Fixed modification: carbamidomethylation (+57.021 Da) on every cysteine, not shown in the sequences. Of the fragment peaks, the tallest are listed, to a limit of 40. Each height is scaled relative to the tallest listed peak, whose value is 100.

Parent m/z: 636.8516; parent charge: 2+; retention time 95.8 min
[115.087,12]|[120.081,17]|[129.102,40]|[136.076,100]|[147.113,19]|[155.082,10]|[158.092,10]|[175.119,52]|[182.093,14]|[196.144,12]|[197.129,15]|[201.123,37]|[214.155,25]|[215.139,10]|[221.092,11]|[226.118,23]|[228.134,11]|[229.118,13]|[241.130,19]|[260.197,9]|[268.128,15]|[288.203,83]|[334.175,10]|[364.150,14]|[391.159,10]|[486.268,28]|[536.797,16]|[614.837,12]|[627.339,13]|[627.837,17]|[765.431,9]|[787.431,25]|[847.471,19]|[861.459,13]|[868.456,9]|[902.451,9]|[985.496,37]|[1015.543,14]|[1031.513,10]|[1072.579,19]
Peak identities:
288.20	y2
175.12	y1
985.50	b9
486.27	b4
787.43	y7
241.13	b2-17
1015.54	y9
158.09	y1-17
902.45	y8
Rank 1: TRLDGELAQ[Deamidated]LR [98%]
Modifications: deamidation on Q9; Precursor mass error: +4.1 ppm; Observed mass: 1271.689 Da; Residues the ladder does not order: T1-R2, G5-Q9

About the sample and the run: Sample details: organism: cyanobacterial consortium (Candidatus Phormidium alkaliphilum with heterotrophic bacteria); material: cell pellet; treatment: 13C-bicarbonate (2% 13C); setting: stirred photobioreactor, 16:8 h light:dark. Digestion enzyme: trypsin. The spectra come from Q Exactive, and fragmentation was by HCD.